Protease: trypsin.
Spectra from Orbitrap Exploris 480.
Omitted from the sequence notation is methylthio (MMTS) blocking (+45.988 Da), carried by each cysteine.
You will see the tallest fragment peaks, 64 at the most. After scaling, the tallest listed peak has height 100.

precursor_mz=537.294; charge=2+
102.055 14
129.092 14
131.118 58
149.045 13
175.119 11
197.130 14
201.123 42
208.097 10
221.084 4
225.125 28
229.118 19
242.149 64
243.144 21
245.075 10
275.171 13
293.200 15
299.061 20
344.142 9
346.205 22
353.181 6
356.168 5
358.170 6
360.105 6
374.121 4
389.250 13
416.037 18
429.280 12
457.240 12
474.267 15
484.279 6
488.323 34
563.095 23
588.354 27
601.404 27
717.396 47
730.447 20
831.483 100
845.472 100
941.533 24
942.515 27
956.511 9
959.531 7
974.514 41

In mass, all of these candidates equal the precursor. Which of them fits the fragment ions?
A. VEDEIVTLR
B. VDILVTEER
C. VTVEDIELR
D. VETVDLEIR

A, i.e. VEDEIVTLR.

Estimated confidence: confident
Assigned peaks: 175.119 -> y1+, 389.250 -> y3+, 488.323 -> y4+, 601.404 -> y5+, 730.447 -> y6+, 845.472 -> y7+, 974.514 -> y8+, 229.118 -> b2+, 344.142 -> b3+, 956.511 -> y8-H2O+, 201.123 -> a2+, 374.121 -> int EDE, 102.055 -> immonium E
Probable co-eluting peptide: LQIEIQAGAK [z=2] - 242.149 -> b2+, 275.171 -> y3+, 346.205 -> y4+, 474.267 -> y5+, 484.279 -> b4+